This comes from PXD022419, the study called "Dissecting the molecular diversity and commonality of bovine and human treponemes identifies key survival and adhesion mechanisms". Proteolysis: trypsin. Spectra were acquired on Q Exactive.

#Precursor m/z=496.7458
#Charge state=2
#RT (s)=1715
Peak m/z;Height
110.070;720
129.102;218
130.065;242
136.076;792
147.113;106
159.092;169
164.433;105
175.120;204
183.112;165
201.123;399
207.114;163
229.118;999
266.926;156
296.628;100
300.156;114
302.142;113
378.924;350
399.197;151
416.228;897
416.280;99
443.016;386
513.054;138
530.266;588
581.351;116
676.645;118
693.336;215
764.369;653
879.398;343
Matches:
* LDAYNPSGR | 99%
Modifications: none | Precursor mass error: +4.8 ppm | Intensity explained: 62% | From protein: Methyl-accepting transducer domain-containing protein (HMPREF9195_01856, A0AA87NRM8) | Protein positions: 165-173 | Precursor neutral mass: 991.477 Da
Ions assigned: 229.12 [b2], 416.23 [y4], 136.08 [Imm-Y], 764.37 [y7], 530.27 [y5], 201.12 [a2], 879.40 [y8], 693.34 [y6], 175.12 [y1], 399.20 [y4-NH3], 300.16 [b3], 302.14 [y3-NH3]